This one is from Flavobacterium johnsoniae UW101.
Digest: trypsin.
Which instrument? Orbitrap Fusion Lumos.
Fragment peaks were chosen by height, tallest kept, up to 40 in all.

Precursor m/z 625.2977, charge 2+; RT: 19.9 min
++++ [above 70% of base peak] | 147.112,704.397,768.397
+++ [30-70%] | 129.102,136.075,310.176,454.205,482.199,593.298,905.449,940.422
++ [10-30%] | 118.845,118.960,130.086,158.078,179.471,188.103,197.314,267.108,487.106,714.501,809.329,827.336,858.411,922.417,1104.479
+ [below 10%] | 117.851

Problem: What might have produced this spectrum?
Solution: GGTEHPM[Oxidation]TLYK
P(correct): 99%

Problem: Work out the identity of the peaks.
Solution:
129.10	y1-H2O
130.09	y1-NH3
136.08	imm Y
147.11	y1
188.10	a3
267.11	int. EH
310.18	y2
454.21	a5
482.20	b5
593.30	precursor-CH4SO^2+
704.40	y6-CH4SO
768.40	y6
809.33	b8-H2O
827.34	b8
905.45	y7
922.42	b9-H2O
940.42	b9

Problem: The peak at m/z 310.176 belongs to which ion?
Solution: The ion observed at m/z 310.176 is y2. It represents the last 2 residues (YK), charge 1+.

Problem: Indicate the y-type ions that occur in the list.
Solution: y1, y2, y6 and y7.

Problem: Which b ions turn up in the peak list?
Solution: b5, b8 and b9.